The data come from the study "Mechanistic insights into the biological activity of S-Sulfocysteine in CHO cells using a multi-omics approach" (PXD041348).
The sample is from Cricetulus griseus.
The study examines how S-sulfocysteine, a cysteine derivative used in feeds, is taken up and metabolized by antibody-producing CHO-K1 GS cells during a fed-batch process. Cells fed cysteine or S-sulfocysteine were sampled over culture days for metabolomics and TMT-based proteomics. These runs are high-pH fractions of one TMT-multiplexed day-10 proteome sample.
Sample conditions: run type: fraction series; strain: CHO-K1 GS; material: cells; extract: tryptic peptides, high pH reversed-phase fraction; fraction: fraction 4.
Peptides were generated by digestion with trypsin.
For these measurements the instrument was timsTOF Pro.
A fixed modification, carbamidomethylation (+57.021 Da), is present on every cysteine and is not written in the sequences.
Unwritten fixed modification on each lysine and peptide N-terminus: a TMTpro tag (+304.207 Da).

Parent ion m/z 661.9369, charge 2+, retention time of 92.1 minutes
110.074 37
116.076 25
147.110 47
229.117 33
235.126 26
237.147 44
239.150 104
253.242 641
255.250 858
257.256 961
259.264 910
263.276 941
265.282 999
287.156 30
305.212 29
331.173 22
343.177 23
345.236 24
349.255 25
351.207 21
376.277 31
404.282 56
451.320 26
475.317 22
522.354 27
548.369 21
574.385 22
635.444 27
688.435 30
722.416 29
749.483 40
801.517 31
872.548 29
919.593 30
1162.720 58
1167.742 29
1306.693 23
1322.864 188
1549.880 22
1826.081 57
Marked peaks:
* 305.21 = tag ion
* 404.28 = b1
* 451.32 = y1
* 475.32 = b2
* 522.35 = y2
* 574.39 = b3
* 635.44 = y3
* 688.44 = b4
* 749.48 = y4
* 801.52 = b5
* 872.55 = b6
* 919.59 = y6
* 1322.86 = prec
Match: VAVNLAK, 90%
Monoisotopic mass: 1321.8579 Da
Cleavages seen: 6 of 6